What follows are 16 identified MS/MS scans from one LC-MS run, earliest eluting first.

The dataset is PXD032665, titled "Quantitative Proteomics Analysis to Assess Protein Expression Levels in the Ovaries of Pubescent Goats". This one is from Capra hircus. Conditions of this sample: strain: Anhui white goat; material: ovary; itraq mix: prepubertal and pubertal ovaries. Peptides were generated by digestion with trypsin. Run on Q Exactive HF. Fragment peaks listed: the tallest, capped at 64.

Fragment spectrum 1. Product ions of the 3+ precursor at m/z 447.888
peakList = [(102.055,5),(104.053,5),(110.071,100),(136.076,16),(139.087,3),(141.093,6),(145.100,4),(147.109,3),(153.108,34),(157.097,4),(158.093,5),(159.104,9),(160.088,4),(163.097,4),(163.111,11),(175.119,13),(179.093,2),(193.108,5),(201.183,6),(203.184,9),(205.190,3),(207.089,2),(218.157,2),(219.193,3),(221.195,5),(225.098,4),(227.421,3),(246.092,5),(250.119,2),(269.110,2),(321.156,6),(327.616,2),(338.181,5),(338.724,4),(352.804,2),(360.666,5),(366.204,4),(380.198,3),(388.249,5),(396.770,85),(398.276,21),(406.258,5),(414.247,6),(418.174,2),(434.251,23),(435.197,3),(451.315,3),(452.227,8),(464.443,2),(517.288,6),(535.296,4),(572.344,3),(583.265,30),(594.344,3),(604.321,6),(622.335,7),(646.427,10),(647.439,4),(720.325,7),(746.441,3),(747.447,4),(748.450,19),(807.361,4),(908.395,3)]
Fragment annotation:
175.119  y1 +R
338.181  y2 +Y
452.227  y3 +N
583.265  y4 +M
720.325  y5 +H
360.666  y5^2+
807.361  y6 +S
908.395  y7 +T
434.251  b1 +(itraq8)-E
535.296  b2 +T
622.335  b3 +S
380.198  b4^2+ +H
158.093  y1-NH3
321.156  y2-NH3
435.197  y3-NH3
517.288  b2-H2O
604.321  b3-H2O
406.258  a1
594.344  a3
207.089  internal SH-H2O
225.098  internal SH
246.092  internal MN
102.055  Imm-E
104.053  Imm-M
110.071  Imm-H
136.076  Imm-Y
Suggested sequence: (itraq8)-ETSHMNYR (secure, 99%)
Neutral mass: 1340.642 Da
Stretches of unproven order: none

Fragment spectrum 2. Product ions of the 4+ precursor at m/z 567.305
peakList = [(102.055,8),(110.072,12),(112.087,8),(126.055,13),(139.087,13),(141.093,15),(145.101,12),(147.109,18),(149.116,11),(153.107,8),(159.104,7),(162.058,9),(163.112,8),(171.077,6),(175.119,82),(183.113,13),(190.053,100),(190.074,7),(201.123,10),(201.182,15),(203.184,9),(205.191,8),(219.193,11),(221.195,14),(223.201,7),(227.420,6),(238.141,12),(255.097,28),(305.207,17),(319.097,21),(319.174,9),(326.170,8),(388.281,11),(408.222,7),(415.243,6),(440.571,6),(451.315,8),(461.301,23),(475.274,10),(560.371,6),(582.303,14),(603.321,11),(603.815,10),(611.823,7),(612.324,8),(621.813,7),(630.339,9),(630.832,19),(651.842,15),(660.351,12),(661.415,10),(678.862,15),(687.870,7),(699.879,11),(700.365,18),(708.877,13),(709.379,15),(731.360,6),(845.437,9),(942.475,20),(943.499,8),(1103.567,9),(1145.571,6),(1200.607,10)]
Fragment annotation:
175.119  y1 +R
475.274  y4 +SGR
238.141  y4^2+
611.823  y11^2+
408.222  y11^3+
660.351  y12^2+ +P
440.571  y12^3+
708.877  y13^2+ +P
190.053  b1 +(ac)-M(ox)
319.097  b2 +E
651.842  y12-NH3^2+
699.879  y13-H2O^2+
700.365  y13-NH3^2+
255.097  b2-CH4SO
162.058  a1
661.415  internal EVK(itraq8)
102.055  Imm-E
112.087  Imm-R-NH3
612.324  y11^2+ isotope
709.379  y13^2+ isotope
Suggested sequence: (ac)-M(ox)EVK(itraq8)PPPGRPQPDSGRR (probable, 90%)
Source protein: Heterogeneous nuclear ribonucleoprotein A3 (HNRNPA3, A0A452EQS5)
Neutral mass: 2265.191 Da
Stretches of unproven order: V3-K4, P7-D13, S14-R16

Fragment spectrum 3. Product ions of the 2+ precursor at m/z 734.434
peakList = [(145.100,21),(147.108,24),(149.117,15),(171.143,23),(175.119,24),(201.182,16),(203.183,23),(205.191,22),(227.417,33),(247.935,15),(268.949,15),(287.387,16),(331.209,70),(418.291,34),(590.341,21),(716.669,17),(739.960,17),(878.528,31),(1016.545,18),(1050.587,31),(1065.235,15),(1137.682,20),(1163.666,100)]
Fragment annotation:
175.119  y1 +R
331.209  y3 +VG
878.528  y5 +K(itraq8)D
1050.587  y7 +GD
418.291  b1 +(itraq8)-I
590.341  b3 +GD
1137.682  b5 +K(itraq8)D
Suggested sequence: (itraq8)-IGDK(itraq8)DVGR (probable, 90%)
Source protein: Peptidyl-prolyl cis-trans isomerase (PPIC, A0A452ENM1)
Neutral mass: 1466.853 Da
Stretches of unproven order: G2-D3, K4-D5, V6-G7

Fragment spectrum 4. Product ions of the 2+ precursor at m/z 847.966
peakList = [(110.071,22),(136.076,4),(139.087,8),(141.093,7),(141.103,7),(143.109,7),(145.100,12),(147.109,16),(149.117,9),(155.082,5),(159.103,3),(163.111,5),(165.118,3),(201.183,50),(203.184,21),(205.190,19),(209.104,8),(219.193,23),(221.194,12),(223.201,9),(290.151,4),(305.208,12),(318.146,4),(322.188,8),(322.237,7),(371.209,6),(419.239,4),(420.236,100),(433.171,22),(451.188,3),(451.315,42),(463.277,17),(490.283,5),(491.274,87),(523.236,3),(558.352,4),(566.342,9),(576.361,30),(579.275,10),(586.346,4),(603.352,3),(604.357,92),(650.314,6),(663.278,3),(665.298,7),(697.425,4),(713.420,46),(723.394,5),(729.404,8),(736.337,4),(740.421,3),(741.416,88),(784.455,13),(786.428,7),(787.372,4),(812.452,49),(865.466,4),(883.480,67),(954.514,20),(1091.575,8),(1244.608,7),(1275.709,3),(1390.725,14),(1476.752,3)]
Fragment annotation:
451.315  y1 +K(itraq8)
566.342  y2 +D
729.404  y3 +Y
786.428  y4 +G
883.480  y5 +P
954.514  y6 +A
1091.575  y7 +H
420.236  b1 +(itraq8)-D
491.274  b2 +A
604.357  b3 +L
741.416  b4 +H
812.452  b5 +A
1244.608  b9
865.466  y5-H2O
586.346  b3-H2O
463.277  a2
576.361  a3
713.420  a4
784.455  a5
155.082  internal PG
209.104  internal HA
322.188  internal ALH
419.239  internal LHAP
433.171  internal PGYD
110.071  Imm-H
136.076  Imm-Y
305.208  whole tag
Suggested sequence: (itraq8)-DALHAPGYDK(itraq8) (secure, 99%)
Neutral mass: 1693.917 Da
Stretches of unproven order: none

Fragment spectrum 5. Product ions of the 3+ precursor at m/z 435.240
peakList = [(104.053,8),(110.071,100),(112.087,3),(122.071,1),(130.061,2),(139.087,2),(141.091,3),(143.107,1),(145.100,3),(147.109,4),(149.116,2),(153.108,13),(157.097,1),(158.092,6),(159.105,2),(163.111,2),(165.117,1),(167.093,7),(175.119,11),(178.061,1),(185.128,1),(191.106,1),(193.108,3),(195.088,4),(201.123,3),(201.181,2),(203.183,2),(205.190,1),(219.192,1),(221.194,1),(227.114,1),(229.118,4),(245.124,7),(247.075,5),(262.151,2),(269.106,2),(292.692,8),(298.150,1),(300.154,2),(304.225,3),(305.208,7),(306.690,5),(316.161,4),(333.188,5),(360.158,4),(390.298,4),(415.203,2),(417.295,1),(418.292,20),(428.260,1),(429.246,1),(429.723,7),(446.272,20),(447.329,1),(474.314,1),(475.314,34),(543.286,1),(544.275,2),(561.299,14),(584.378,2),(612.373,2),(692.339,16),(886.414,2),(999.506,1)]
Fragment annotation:
175.119  y1 +R
262.151  y2 +S
333.188  y3 +A
446.272  y4 +L
561.299  y5 +D
692.339  y6 +M
415.203  y7^2+ +H
886.414  y8 +G
418.292  b1 +(itraq8)-L
475.314  b2 +G
612.373  b3 +H
306.690  b3^2+
429.723  b5^2+ +MD
158.092  y1-NH3
245.124  y2-NH3
316.161  y3-NH3
428.260  y4-H2O
543.286  y5-H2O
544.275  y5-NH3
390.298  a1
447.329  a2
584.378  a3
167.093  internal GH-CO
185.128  internal LA
195.088  internal GH
201.123  internal DL-CO
229.118  internal DL
247.075  internal MD
269.106  internal HM
300.154  internal DLA
360.158  internal MDL
104.053  Imm-M
110.071  Imm-H
112.087  Imm-R-NH3
Suggested sequence: (itraq8)-LGHMDLASR (secure, 99%)
Neutral mass: 1302.698 Da
Stretches of unproven order: none

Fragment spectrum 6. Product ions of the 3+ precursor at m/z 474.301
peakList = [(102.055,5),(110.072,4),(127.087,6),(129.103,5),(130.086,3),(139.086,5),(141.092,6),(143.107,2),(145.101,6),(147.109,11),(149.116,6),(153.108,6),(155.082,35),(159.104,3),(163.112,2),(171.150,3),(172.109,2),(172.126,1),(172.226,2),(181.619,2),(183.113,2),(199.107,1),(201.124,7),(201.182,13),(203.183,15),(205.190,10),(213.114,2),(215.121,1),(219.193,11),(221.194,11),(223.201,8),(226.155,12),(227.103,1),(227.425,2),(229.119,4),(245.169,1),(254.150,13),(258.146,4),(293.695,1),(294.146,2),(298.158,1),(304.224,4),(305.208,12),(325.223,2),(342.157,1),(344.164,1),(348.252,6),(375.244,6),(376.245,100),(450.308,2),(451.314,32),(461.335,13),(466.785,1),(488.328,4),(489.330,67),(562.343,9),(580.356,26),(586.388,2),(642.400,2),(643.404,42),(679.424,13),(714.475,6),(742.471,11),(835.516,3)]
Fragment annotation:
451.314  y1 +K(itraq8)
580.356  y2 +E
679.424  y3 +V
835.516  y5 +GV
466.785  y6^2+ +P
376.245  b1 +(itraq8)-A
489.330  b2 +I
586.388  b3 +P
643.404  b4 +G
742.471  b5 +V
562.343  y2-H2O
348.252  a1
461.335  a2
714.475  a5
127.087  internal PG-CO
155.082  internal PG
229.119  internal VE
254.150  internal PGV
102.055  Imm-E
305.208  whole tag
Suggested sequence: (itraq8)-AIPGVVEK(itraq8) (secure, 99%)
Neutral mass: 1419.881 Da
Stretches of unproven order: none

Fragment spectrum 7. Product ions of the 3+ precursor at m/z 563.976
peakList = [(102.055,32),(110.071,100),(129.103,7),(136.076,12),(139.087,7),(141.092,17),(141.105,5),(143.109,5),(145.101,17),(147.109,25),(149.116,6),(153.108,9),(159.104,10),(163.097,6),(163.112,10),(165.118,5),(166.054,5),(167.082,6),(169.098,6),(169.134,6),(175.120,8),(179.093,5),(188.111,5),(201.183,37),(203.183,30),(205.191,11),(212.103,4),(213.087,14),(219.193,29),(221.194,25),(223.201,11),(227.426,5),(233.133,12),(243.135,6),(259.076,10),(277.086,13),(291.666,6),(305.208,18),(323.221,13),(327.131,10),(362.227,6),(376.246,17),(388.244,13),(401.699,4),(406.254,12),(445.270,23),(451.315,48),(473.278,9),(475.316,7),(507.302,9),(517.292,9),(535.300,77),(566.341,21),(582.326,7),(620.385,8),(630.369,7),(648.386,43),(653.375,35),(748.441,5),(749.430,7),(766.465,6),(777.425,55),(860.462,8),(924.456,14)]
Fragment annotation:
451.315  y1 +K(itraq8)
566.341  y2 +D
653.375  y3 +S
766.465  y4 +L
406.254  b1 +(itraq8)-T
535.300  b2 +E
648.386  b3 +L
777.425  b4 +E
924.456  b5 +M(ox)
748.441  y4-H2O
749.430  y4-NH3
517.292  b2-H2O
630.369  b3-H2O
860.462  b5-CH4SO
507.302  a2
620.385  a3
102.055  Imm-E
Suggested sequence: (itraq8)-TELEM(ox)LSDK(itraq8) (secure, 99%)
Neutral mass: 1688.906 Da
Stretches of unproven order: none

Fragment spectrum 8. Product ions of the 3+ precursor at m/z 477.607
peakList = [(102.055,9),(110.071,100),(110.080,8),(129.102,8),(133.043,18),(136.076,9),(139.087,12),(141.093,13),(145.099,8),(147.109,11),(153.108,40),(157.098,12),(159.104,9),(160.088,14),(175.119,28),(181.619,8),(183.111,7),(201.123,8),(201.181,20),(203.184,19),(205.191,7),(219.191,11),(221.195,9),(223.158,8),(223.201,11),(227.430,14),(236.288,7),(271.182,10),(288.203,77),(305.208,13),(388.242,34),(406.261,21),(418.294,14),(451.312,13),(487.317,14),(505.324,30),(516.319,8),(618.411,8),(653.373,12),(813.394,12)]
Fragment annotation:
175.119  y1 +R
288.203  y2 +I
516.319  y4 +LD
653.373  y5 +H
813.394  y6 +C(cam)
406.261  b1 +(itraq8)-T
505.324  b2 +V
618.411  b3 +I
487.317  b2-H2O
110.071  Imm-H
133.043  Imm-C(cam)
Suggested sequence: (itraq8)-TVIC(cam)HLDIR (secure, 99%)
Neutral mass: 1429.799 Da
Stretches of unproven order: L6-D7

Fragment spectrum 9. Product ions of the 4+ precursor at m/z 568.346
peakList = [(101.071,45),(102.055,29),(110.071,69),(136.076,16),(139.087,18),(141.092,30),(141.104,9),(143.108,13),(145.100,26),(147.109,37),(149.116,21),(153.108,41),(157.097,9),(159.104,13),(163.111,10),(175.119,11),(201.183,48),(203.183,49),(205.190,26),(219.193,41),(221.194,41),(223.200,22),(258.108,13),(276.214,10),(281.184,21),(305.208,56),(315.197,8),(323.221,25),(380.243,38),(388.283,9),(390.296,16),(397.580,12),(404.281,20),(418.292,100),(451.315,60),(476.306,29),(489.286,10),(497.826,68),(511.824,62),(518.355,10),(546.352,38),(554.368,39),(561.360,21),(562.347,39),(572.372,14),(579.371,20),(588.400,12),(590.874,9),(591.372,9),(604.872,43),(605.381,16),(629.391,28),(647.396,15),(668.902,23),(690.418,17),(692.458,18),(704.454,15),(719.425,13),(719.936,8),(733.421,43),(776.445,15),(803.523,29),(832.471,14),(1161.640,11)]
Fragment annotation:
451.315  y1 +K(itraq8)
579.371  y2 +Q
692.458  y3 +L
418.292  b1 +(itraq8)-L
546.352  b2 +Q
647.396  b3 +T
776.445  b4 +E
604.872  b5^2+ +K(itraq8)
668.902  b6^2+ +Q
733.421  b7^2+ +E
561.360  y2-H2O
562.347  y2-NH3
629.391  b3-H2O
390.296  a1
518.355  a2
101.071  Imm-Q
102.055  Imm-E
305.208  whole tag
Suggested sequence: (itraq8)-LQTEK(itraq8)QELLQK(itraq8) (secure, 99%)
Neutral mass: 2269.355 Da
Stretches of unproven order: none

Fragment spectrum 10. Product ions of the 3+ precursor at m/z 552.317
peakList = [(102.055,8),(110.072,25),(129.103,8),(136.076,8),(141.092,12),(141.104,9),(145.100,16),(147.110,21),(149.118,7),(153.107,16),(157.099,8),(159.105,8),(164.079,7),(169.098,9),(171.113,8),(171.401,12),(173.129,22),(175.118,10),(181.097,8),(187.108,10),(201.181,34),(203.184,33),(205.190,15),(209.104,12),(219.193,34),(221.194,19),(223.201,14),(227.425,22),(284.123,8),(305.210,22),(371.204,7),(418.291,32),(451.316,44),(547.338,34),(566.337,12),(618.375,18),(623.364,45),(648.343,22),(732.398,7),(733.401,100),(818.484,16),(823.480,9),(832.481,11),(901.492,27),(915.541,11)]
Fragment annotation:
451.316  y1 +K(itraq8)
566.337  y2 +D
623.364  y3 +G
823.480  y5 +SL
418.291  b1 +(itraq8)-L
547.338  b2 +E
618.375  b3 +A
733.401  b4 +D
901.492  b6-H2O
102.055  Imm-E
305.210  whole tag
Suggested sequence: (itraq8)-LEADVSLGDK(itraq8) (secure, 99%)
Source protein: AHNAK nucleoprotein 2 (AHNAK2, A0A452EAM6)
Neutral mass: 1653.929 Da
Stretches of unproven order: S6-L7

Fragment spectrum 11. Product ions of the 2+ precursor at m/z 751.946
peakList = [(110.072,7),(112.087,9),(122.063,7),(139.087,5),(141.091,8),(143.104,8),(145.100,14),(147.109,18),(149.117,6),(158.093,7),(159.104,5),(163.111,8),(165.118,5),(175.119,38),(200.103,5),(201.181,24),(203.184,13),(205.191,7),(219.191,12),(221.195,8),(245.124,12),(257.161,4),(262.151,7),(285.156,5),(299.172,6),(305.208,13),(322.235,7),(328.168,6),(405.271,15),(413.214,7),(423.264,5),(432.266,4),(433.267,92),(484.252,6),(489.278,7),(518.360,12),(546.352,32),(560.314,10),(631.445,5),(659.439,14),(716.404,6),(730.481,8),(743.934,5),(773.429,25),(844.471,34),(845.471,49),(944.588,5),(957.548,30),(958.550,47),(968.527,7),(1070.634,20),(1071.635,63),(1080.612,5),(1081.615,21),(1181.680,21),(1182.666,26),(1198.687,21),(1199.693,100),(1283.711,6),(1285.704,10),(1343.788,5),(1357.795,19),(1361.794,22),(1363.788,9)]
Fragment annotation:
175.119  y1 +R
262.151  y2 +S
489.278  y5 +GAV
560.314  y6 +A
716.404  y8 +GV
773.429  y9 +G
844.471  y10 +A
957.548  y11 +L
1070.634  y12 +L
433.267  b1 +(itraq8)-Q
546.352  b2 +L
659.439  b3 +L
730.481  b4 +A
1071.635  b9
158.093  y1-NH3
245.124  y2-NH3
405.271  a1
518.360  a2
631.445  a3
200.103  internal AGA
285.156  internal AGGV
299.172  internal LAGG
112.087  Imm-R-NH3
Suggested sequence: (itraq8)-QLLAGGVAGAVSR (secure, 99%)
Neutral mass: 1501.877 Da
Stretches of unproven order: G6-V7, A10-V11

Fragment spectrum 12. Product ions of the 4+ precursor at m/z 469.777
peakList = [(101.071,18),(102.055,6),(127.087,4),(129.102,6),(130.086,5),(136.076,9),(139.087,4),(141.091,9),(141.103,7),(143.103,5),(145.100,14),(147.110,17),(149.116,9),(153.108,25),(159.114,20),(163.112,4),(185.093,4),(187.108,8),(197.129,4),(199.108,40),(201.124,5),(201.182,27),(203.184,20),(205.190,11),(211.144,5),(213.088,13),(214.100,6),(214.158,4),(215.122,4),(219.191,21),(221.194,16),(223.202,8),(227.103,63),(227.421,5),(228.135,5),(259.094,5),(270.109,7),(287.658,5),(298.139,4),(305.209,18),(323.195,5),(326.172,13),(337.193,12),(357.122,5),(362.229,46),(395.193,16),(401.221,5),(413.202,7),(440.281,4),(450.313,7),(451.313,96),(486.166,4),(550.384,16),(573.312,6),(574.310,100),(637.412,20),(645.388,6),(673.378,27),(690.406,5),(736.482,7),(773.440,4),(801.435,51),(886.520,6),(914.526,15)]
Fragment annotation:
451.313  y1 +K(itraq8)
550.384  y2 +V
637.412  y3 +S
736.482  y4 +V
362.229  b1 +(itraq8)-G
574.310  b3 +PD
673.378  b4 +V
801.435  b5 +Q
914.526  b6 +L
773.440  a5
886.520  a6
413.202  internal PEVS
101.071  Imm-Q
102.055  Imm-E
305.209  whole tag
Suggested sequence: (itraq8)-GPDVQLPEVSVK(itraq8) (secure, 99%)
Neutral mass: 1875.079 Da
Stretches of unproven order: P2-D3, P7-E8

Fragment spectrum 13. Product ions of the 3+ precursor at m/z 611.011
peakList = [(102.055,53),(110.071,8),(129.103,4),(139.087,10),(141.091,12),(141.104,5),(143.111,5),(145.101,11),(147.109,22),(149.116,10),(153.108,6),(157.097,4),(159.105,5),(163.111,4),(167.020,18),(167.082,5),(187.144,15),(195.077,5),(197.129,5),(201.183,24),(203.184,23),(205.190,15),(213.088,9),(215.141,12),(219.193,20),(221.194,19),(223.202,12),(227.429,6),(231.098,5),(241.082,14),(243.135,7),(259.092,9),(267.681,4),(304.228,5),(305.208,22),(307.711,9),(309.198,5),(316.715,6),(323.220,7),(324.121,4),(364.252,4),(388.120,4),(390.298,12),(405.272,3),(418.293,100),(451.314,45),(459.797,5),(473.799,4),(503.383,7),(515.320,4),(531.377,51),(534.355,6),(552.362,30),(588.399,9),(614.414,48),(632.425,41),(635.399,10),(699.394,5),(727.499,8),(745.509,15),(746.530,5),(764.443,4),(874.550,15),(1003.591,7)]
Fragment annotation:
451.314  y1 +K(itraq8)
552.362  y2 +T
699.394  y3 +M(ox)
418.293  b1 +(itraq8)-L
531.377  b2 +I
632.425  b3 +T
745.509  b4 +L
874.550  b5 +E
1003.591  b6 +E
534.355  y2-H2O
267.681  y2-H2O^2+
635.399  y3-CH4SO
764.443  y4-CH4SO
614.414  b3-H2O
727.499  b4-H2O
390.298  a1
503.383  a2
241.082  internal EE-H2O
259.092  internal EE
102.055  Imm-E
305.208  whole tag
Suggested sequence: (itraq8)-LITLEEEM(ox)TK(itraq8) (secure, 99%)
Neutral mass: 1830.011 Da
Stretches of unproven order: none

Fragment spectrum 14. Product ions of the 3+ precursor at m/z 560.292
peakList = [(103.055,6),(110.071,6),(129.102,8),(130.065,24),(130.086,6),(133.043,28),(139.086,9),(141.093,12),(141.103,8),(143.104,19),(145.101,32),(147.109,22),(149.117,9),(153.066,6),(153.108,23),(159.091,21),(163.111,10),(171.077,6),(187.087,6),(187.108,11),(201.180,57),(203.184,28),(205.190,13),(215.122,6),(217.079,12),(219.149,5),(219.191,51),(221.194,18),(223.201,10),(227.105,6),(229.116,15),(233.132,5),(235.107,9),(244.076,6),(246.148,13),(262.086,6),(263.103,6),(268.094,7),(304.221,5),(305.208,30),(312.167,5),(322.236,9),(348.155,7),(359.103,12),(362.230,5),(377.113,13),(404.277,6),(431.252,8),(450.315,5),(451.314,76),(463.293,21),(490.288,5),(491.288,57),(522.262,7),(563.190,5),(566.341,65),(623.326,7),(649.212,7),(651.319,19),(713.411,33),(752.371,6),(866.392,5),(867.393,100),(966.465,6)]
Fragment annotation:
451.314  y1 +K(itraq8)
566.341  y2 +D
713.411  y3 +F
491.288  b1 +(itraq8)-W
651.319  b2 +C(cam)
752.371  b3 +T
867.393  b4 +D
966.465  b5 +V
463.293  a1
623.326  a2
359.103  internal C(cam)TD-H2O
377.113  internal C(cam)TD
133.043  Imm-C(cam)
159.091  Imm-W
305.208  whole tag
Suggested sequence: (itraq8)-WC(cam)TDVFDK(itraq8) (secure, 99%)
Source protein: Heat shock 70 kDa protein 12A (HSPA12A, A0A452DNU9)
Neutral mass: 1677.854 Da
Stretches of unproven order: none

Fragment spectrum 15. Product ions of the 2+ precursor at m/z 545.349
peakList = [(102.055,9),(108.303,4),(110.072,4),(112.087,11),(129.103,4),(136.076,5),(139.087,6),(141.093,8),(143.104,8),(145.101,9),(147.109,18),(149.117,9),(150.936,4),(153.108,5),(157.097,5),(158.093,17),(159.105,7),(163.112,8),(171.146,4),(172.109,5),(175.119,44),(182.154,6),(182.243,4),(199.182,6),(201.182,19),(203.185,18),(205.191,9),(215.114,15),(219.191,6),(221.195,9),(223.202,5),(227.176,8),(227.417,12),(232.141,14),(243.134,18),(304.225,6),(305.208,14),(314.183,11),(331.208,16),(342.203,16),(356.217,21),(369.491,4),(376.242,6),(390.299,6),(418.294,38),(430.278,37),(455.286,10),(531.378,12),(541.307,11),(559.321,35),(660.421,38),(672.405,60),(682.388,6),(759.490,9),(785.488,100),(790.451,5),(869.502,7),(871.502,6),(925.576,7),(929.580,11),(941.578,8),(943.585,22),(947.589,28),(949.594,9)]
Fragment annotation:
175.119  y1 +R
232.141  y2 +G
331.208  y3 +V
430.278  y4 +V
559.321  y5 +E
672.405  y6 +L
418.294  b1 +(itraq8)-I
531.378  b2 +L
660.421  b3 +E
759.490  b4 +V
158.093  y1-NH3
215.114  y2-NH3
314.183  y3-NH3
541.307  y5-H2O
390.299  a1
129.103  internal VG-CO
157.097  internal VG
243.134  internal LE
342.203  internal LEV
102.055  Imm-E
112.087  Imm-R-NH3
Suggested sequence: (itraq8)-ILEVVGR (secure, 99%)
Neutral mass: 1088.683 Da
Stretches of unproven order: none

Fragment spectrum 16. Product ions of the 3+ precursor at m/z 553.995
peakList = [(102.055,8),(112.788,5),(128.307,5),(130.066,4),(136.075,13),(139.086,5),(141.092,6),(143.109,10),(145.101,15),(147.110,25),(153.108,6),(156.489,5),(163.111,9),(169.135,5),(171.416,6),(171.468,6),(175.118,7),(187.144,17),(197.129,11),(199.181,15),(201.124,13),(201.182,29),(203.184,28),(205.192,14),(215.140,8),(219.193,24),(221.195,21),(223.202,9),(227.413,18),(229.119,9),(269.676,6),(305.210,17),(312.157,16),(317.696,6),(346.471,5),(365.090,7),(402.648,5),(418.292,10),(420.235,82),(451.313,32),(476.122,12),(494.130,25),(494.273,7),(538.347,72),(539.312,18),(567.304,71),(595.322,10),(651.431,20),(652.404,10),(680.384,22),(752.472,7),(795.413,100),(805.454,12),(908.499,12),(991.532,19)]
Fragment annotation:
451.313  y1 +K(itraq8)
538.347  y2 +S
269.676  y2^2+
651.431  y3 +L
752.472  y4 +T
420.235  b1 +(itraq8)-D
567.304  b2 +F
680.384  b3 +I
795.413  b4 +D
908.499  b5 +L
991.532  b6-H2O
539.312  a2
652.404  a3
305.210  whole tag
Suggested sequence: (itraq8)-DFIDLTLSK(itraq8) (secure, 99%)
Neutral mass: 1658.963 Da
Stretches of unproven order: none